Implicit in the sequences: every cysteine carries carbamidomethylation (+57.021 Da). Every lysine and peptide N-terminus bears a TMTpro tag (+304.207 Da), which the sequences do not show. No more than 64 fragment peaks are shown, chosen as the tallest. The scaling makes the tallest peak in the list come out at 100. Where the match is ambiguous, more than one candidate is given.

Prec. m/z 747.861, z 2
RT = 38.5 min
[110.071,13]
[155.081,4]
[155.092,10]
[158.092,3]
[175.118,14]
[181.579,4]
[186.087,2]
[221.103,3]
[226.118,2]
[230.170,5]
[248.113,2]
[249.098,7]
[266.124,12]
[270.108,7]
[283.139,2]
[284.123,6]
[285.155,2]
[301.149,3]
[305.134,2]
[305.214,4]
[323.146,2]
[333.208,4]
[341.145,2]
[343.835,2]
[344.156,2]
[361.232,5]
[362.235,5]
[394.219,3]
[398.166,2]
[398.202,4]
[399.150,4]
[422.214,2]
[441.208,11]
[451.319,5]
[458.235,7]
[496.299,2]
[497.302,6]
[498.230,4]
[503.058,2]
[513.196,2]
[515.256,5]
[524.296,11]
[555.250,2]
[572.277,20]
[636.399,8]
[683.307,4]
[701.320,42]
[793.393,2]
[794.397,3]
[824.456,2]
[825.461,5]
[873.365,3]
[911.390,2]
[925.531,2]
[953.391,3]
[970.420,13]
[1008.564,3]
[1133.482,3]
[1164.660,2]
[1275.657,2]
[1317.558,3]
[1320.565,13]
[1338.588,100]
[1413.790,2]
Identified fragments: 158.092 y1-NH3; 175.118 y1; 270.108 int PGD; 284.123 int PGE; 305.214 intact tag; 341.145 int EGGP; 344.156 y3-NH3; 362.235 b1; 399.150 int PGDE; 441.208 y4-NH3; 458.235 y4; 497.302 a2; 498.230 y5-NH3; 513.196 int PGDEGG; 515.256 y5; 555.250 y6-NH3; 572.277 y6; 683.307 y7-H2O; 701.320 y7; 794.397 b5; 873.365 y9; 953.391 y10-NH3; 970.420 y10; 1133.482 y11
Hits: {"GYPGDEGGPGER": "confident, 99%"}
PTMs: only the fixed ones | Elemental formula: C57[13C]7H96N16[15N]2O23 | Backbone bonds with an ion: 8 of 11 | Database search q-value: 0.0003 | Species: Mus musculus | Order not shown by the fragments: G4-D5, P9-E11

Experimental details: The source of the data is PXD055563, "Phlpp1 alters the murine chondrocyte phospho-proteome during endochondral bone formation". The specimen is from Mus musculus. Protein cleavage by trypsin. The instrument used was Orbitrap Fusion Lumos.